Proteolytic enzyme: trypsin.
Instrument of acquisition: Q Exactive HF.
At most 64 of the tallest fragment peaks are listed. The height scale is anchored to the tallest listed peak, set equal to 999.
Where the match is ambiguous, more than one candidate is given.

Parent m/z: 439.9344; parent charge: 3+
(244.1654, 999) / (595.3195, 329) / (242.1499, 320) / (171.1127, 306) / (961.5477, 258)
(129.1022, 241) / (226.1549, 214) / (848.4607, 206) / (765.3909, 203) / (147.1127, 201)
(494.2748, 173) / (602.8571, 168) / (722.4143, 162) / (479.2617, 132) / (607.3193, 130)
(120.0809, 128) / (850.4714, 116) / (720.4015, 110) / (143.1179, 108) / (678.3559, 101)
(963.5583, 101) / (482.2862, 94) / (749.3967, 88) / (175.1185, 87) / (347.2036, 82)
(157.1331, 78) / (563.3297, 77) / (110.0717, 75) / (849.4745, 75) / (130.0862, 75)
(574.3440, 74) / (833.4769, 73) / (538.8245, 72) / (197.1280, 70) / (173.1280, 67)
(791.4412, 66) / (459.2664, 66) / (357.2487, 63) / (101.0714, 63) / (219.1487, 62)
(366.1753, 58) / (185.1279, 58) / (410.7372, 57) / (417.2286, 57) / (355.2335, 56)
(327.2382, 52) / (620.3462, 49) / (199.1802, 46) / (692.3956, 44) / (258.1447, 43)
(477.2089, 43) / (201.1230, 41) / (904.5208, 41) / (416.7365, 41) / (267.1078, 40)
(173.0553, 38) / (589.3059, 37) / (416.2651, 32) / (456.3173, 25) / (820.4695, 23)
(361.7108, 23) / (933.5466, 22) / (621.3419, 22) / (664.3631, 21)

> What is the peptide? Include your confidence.
LGALLQHEVLPK
Est. probability: 99%

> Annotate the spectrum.
101.0714 [Q immonium], 110.0717 [H immonium], 129.1022 [y1-H2O], 130.0862 [y1-NH3], 143.1179 [a2], 147.1127 [y1], 157.1331 [int. AL-CO], 171.1127 [b2], 185.1279 [int. AL], 226.1549 [y2-H2O], 242.1499 [b3], 244.1654 [y2], 267.1078 [int. HE], 327.2382 [a4], 355.2335 [b4], 357.2487 [y3], 361.7108 [y6^2], 366.1753 [int. HEV], 416.7365 [y7-H2O^2], 417.2286 [y7-NH3^2], 456.3173 [y4], 479.2617 [int. HEVL], 482.2862 [y8^2], 538.8245 [y9^2], 574.3440 [y10^2], 602.8571 [y11^2], 722.4143 [y6], 850.4714 [y7], 933.5466 [a9], 961.5477 [b9], 963.5583 [y8]